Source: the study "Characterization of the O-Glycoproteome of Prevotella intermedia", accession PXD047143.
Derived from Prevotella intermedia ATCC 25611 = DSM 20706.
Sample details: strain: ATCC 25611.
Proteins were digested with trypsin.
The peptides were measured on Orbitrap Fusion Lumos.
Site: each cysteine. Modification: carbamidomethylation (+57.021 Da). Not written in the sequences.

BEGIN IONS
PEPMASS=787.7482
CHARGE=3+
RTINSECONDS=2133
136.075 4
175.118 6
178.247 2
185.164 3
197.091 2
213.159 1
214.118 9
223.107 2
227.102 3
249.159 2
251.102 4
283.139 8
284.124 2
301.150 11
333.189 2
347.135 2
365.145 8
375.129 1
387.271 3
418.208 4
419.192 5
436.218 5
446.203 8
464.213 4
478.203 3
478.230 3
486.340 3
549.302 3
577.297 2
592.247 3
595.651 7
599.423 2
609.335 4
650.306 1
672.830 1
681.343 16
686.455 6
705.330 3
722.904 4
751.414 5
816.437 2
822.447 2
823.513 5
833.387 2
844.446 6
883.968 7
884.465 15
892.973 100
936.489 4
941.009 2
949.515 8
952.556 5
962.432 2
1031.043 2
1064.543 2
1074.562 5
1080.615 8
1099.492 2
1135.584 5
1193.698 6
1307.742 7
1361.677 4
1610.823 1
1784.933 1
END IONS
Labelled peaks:
imm(Y)	136.075
y1	175.118
internal IV-28	185.164
b2-17	197.091
internal IV	213.159
b2	214.118
internal SY-28	223.107
internal SY	251.102
b3-18	283.139
b3-17	284.124
b3	301.150
internal NSY-18	347.135
internal NSY	365.145
y3	387.271
a4	436.218
b4-18	446.203
b4	464.213
internal PGEGH	478.203
internal NSYI	478.230
y4	486.340
a5	549.302
b5	577.297
internal PGEGHN	592.247
y5	599.423
y6	686.455
y12^2	722.904
y13^2	751.414
y7	823.513
y15^2	844.446
y16-18^2	883.968
y16-17^2	884.465
y16^2	892.973
y17-17^2	941.009
y17^2	949.515
y8	952.556
y18^2	1031.043
y19^2	1074.562
y9	1080.615
y10	1193.698
y11	1307.742
y16	1784.933
Peptide candidates:
1. VNSYIPGEGHNLQEHSIVLVR	0.99
Precursor error: -0.4 ppm
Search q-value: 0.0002
Source protein: Small ribosomal subunit protein uS12 (rpsL, A0A0H5B2T7)
Taxon: Prevotella intermedia
Neutral mass: 2360.223 Da
Order not shown by the fragments: V1-N2, G7-E8, L19-V20